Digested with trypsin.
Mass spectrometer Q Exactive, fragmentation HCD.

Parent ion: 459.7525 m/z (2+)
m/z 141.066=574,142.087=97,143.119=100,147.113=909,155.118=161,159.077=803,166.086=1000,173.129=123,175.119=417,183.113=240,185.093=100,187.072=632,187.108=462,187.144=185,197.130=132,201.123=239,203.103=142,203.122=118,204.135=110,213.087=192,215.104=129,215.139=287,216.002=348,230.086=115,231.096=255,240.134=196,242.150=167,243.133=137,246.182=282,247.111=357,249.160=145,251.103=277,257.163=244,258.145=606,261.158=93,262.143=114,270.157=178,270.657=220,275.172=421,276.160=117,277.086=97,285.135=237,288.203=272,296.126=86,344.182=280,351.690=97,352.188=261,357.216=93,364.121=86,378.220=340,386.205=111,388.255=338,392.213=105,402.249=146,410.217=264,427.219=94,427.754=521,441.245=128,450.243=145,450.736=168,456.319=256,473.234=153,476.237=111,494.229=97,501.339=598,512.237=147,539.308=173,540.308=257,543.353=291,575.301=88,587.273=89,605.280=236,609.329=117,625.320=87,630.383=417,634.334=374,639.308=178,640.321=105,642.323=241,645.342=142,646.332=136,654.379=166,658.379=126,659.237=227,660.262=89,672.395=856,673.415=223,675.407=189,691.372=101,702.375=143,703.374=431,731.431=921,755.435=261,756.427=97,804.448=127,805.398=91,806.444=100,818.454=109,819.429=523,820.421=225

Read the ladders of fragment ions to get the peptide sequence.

The precursor has m/z 459.7525 and charge 2+, which gives a neutral mass of 917.490 Da.

y series (read from the C-terminus; start 19.018, water plus a proton):
y1 147.113: +128.095 = K
y2 246.182: +99.069 = V
y4 456.319: +210.137 = perhaps L/I + P (order unknown)
y5 543.353: +87.034 = S
y6 672.395: +129.042 = E
y7 819.429: +147.034 = M(+15.99)
Step from the final y ion to the whole peptide (MH+): 99.07 = V

Combined: VM(ox)ES[gap 210.137]VK. These steps give only the mass of each gap.

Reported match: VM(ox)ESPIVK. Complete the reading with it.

210.137 = PI (calculated 210.137)
Peptide mass: 917.489 Da (calculated).

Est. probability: 0.99
Fragment assignments:
| m/z | ion |
|---|---|
| 147.113 | y1 |
| 183.113 | b2-CH4SO |
| 246.182 | y2 |
| 247.111 | b2 |
| 378.220 | y7-CH4SO^2 |
| 410.217 | y7^2 |
| 427.754 | p-CH4SO^2 |
| 456.319 | y4 |
| 543.353 | y5 |
| 609.329 | b6-CH4SO |
| 654.379 | y6-H2O |
| 672.395 | y6 |
| 755.435 | y7-CH4SO |
| 819.429 | y7 |